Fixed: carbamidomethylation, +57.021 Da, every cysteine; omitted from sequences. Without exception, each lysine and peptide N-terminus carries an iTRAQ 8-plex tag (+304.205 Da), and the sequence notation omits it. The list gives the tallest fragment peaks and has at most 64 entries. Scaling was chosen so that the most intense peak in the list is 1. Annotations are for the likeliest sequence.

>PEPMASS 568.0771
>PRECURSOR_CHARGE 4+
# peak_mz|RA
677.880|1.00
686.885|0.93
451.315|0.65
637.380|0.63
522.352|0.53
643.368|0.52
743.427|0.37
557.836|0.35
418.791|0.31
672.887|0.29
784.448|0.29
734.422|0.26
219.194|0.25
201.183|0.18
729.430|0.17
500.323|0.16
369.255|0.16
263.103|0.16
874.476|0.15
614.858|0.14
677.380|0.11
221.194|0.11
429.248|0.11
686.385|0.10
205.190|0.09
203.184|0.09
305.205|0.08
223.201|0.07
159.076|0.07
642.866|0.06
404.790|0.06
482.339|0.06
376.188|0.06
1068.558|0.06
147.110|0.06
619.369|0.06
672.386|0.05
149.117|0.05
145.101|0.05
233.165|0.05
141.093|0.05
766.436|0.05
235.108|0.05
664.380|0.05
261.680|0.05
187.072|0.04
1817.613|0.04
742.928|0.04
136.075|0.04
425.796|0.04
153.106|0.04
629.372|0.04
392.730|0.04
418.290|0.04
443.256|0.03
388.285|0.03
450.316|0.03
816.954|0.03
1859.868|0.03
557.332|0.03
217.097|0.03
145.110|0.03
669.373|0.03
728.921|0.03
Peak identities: y1 +K (451.315), y2 +A (522.352), y2²⁺ (261.680), y3 +D (637.380), y4 +F (784.448), y4²⁺ (392.730), b1²⁺ +K (369.255), b2²⁺ +V (418.791), b3²⁺ +Y (500.323), b4²⁺ +D (557.836), b5²⁺ +N (614.858), b6²⁺ +G (643.368), b7²⁺ +S (686.885), b8²⁺ +L (743.427), b9²⁺ +F (816.954), b10²⁺ +D (874.476), y3-H2O (619.369), y4-H2O (766.436), b7-H2O²⁺ (677.880), b8-H2O²⁺ (734.422), int(DA-CO) (159.076), int(DA) (187.072), int(FD-CO) (235.108), int(FD) (263.103), int(LFD) (376.188), imm(Y) (136.075)
Candidate sequences:
1. KVYDNGSLFDAK (99%)
Calculated mass: 2268.2882 Da
Intensity explained: 72%
Cleavages seen: 11 of 11

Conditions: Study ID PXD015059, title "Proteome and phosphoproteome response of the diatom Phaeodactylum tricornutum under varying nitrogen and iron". The sample comes from Phaeodactylum tricornutum. Trypsin digestion, iTRAQ 8-plex labelling, fractionation, IMAC phosphopeptide enrichment for phospho runs, LC-MS/MS on LTQ Orbitrap Velos or Velos Pro. The data come from LTQ Orbitrap Velos.